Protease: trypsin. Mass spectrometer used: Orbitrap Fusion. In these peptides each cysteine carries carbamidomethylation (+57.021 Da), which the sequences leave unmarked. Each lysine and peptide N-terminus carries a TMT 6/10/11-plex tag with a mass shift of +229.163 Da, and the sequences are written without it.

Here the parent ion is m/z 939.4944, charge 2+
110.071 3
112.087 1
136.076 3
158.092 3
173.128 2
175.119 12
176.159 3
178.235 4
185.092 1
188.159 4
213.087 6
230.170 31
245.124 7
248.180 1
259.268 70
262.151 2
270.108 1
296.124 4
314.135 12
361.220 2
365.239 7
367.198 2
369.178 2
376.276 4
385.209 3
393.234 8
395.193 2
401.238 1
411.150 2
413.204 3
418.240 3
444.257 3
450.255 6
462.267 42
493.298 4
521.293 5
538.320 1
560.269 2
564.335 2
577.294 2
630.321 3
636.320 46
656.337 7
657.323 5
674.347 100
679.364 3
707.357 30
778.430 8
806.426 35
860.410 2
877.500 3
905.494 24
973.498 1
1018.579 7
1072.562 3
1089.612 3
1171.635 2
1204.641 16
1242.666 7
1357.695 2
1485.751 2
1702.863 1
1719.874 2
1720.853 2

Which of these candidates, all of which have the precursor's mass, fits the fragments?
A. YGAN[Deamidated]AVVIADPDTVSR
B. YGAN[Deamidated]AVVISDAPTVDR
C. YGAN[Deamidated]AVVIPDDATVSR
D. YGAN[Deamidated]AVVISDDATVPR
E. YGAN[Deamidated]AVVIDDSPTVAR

A
b and y ions that find a matching peak: 23 for A, 17 for B, 20 for C, 17 for D and 17 for E.

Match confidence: 0.99
Ions assigned: 175.119 y1 +R | 262.151 y2 +S | 361.220 y3 +V | 462.267 y4 +T | 577.294 y5 +D | 674.347 y6 +P | 860.410 y8 +AD | 973.498 y9 +I | 1072.562 y10 +V | 1171.635 y11 +V | 1242.666 y12 +A | 1357.695 y13 +N[Deamidated] | 1485.751 y15 +GA | 393.234 b1 +Y | 450.255 b2 +G | 521.293 b3 +A | 636.320 b4 +N[Deamidated] | 707.357 b5 +A | 806.426 b6 +V | 905.494 b7 +V | 1018.579 b8 +I | 1089.612 b9 +A | 1204.641 b10 +D | 158.092 y1-NH3 | 245.124 y2-NH3 | 444.257 y4-H2O | 560.269 y5-NH3 | 656.337 y6-H2O | 657.323 y6-NH3 | 365.239 a1 | 493.298 a3 | 679.364 a5 | 778.430 a6 | 877.500 a7 | 185.092 int(DP-CO) | 213.087 int(DP) | 296.124 int(PDT-H2O) | 314.135 int(PDT) | 385.209 int(N[Deamidated]AVV) | 413.204 int(PDTV) | 112.087 R-NH3 immonium | 136.076 Y immonium | 230.170 whole tag